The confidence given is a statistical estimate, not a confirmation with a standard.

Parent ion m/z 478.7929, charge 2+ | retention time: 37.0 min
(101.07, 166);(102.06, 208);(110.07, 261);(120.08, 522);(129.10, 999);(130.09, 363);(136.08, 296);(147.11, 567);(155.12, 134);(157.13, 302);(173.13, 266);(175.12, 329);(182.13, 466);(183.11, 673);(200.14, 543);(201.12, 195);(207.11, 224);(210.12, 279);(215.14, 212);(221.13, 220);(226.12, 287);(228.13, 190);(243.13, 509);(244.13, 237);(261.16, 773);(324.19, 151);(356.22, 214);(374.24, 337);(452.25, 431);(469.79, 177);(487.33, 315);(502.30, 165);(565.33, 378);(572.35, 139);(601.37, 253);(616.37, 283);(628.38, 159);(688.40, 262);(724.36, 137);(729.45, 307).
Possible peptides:
1. QVLEIINK, 0.99
Modified residues: none
Calculated mass: 955.5702 Da
Error: +1.1 ppm
Matched intensity: 59%
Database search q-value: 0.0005
Taxon: Drosophila melanogaster
Labelled peaks: 101.07 [a1] | 102.06 [imm. E] | 129.10 [y1-H2O] | 130.09 [y1-NH3] | 147.11 [y1] | 200.14 [a2] | 210.12 [b2-H2O] | 215.14 [internal-LE-CO] | 228.13 [b2] | 243.13 [internal-LE] | 244.13 [y2-NH3] | 261.16 [y2] | 324.19 [b3-NH3] | 356.22 [internal-LEI] | 374.24 [y3] | 452.25 [b4-H2O] | 469.79 [precursor-H2O++] | 487.33 [y4] | 565.33 [b5-H2O] | 616.37 [y5] | 729.45 [y6]

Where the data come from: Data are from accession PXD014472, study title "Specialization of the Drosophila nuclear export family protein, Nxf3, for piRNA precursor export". Biological source: Drosophila melanogaster. The study asks how piRNA precursors from dual-strand clusters in Drosophila ovaries are exported from the nucleus, and identifies Bootlegger and Nxf3 as required factors. Nxf3 was immunoprecipitated from wild-type ovaries and its co-purifying proteins were identified by mass spectrometry. Conditions of this sample: strain: w1118; material: ovary; genotype: wild type (control); time: 3-5 days old; treatment: Nxf3 immunoprecipitation; extract: anti-Nxf3 immunoprecipitate, on-bead trypsin digest. Proteolysis: trypsin. Fragmentation was carried out by HCD, with Q Exactive HF as the instrument.